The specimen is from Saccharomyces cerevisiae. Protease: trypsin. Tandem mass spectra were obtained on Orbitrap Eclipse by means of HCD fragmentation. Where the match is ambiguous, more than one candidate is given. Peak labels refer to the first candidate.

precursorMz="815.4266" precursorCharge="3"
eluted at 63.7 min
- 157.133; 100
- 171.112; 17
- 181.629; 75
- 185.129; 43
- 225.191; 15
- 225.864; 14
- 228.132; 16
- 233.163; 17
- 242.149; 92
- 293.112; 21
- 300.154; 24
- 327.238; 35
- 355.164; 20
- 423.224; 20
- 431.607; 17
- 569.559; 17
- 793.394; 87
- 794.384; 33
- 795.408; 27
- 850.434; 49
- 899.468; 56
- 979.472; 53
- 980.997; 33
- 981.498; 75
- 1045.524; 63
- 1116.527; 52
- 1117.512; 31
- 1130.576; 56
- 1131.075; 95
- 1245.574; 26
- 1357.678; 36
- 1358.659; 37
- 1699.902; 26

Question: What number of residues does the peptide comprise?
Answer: It has 20 residues.

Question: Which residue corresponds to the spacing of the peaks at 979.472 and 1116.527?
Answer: The residue mass of histidine (H) is 137.059, which matches the gap of 137.055.

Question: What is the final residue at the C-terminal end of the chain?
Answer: It is lysine (K).

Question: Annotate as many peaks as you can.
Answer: 423.224 is y3 +FEK, 793.394 is y6 +PLC(cam), 979.472 is y7 +W, 1116.527 is y8 +H, 1357.678 is y10 +LQ, 899.468 is y14^2, 980.997 is y15^2 +Y, 1045.524 is y16^2 +E, 1130.576 is y18^2 +GL, 185.129 is b2 +AL, 242.149 is b3 +G, 157.133 is a2, 171.112 is LG internal, 293.112 is EY internal, 300.154 is GLE internal, 981.498 is y15^2 iso1, 1131.075 is y18^2 iso1

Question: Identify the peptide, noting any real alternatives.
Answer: ALGLEYVDLLLQHWPLC(cam)FEK (99%)

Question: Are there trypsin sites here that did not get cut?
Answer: No.

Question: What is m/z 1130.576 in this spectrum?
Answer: m/z 1130.576 corresponds to y18^2, i.e. the last 18 residues (GLEYVDLLLQHWPLCFEK), charge 2+.

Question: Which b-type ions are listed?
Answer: b2 and b3.

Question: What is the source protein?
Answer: D-arabinose dehydrogenase [NAD(P)+] heavy chain (ARA1, P38115), residues 119 to 138.